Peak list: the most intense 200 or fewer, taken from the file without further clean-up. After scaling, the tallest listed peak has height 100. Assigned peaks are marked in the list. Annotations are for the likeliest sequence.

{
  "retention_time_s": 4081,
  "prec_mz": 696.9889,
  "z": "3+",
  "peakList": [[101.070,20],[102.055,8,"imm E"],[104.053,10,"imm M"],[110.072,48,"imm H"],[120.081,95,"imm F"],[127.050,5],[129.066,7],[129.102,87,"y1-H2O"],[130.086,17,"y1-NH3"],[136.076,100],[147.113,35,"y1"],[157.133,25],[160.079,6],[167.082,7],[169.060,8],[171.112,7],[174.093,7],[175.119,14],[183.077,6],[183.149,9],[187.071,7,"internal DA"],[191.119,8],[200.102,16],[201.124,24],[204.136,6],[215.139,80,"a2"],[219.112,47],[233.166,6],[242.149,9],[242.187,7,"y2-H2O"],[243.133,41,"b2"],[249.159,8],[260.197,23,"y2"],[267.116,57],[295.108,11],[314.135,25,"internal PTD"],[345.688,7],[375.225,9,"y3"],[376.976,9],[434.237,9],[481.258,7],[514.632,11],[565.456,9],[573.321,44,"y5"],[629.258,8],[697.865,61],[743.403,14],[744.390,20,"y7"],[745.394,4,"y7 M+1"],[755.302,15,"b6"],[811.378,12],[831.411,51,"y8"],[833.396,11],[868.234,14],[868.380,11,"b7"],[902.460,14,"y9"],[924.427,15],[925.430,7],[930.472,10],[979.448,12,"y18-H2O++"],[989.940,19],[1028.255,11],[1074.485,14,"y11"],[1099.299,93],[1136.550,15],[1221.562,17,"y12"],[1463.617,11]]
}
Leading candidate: IEEMDHLFGDASGNPTDLK - 99%
PTMs: none
Precursor error: -1.0 ppm
Observed mass: 2087.945 Da
Order taken from the database: I1-E2, E3-H6, G9-D10, G13-N14, P15-T16

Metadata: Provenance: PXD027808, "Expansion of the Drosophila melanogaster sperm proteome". Derived from Drosophila melanogaster. Proteomic analysis of sperm isolated from seminal vesicles of Drosophila melanogaster males to expand the sperm proteome. Sperm came from 7-day-old virgin and mated males, about 300 males pooled per replicate, with two biological replicates per condition planned. Experimental condition: strain: w1118; material: sperm from seminal vesicles; time: 7 days old; medium: cornmeal medium. Protease used: trypsin. The data come from Q Exactive.